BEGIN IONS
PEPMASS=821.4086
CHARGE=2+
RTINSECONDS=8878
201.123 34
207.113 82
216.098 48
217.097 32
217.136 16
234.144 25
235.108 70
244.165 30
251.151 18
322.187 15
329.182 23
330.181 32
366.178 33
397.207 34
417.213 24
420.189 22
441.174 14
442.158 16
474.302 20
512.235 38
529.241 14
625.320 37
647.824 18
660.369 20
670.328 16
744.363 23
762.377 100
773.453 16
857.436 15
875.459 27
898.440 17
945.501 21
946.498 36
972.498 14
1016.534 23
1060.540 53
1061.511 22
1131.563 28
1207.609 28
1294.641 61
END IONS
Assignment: FSLSFNAIHLDYSK (high, 90%)
Chemical formula: C77H112N18O22; Theoretical neutral mass: 1640.8199 Da; Precursor error: -10.5 ppm; Backbone bonds with an ion: 11 of 13; Measured neutral mass: 1640.803 Da
Fragment matches:
- internal SL, 201.12
- a2, 207.11
- b2-H2O, 217.10
- y2, 234.14
- b2, 235.11
- internal IH, 251.15
- internal AIH, 322.19
- b3-H2O, 330.18
- internal HLD, 366.18
- y3, 397.21
- b4-H2O, 417.21
- internal SFNA, 420.19
- y4, 512.24
- internal HLDY, 529.24
- y5, 625.32
- y11 2+, 647.82
- y6-H2O, 744.36
- y6, 762.38
- y7, 875.46
- y8, 946.50
- y9, 1060.54
- y10, 1207.61
- y11, 1294.64

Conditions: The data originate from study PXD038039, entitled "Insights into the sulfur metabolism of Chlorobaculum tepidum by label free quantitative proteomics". Source species: Chlorobaculum tepidum TLS. Digestion protease: trypsin. Method used for fragmentation: HCD.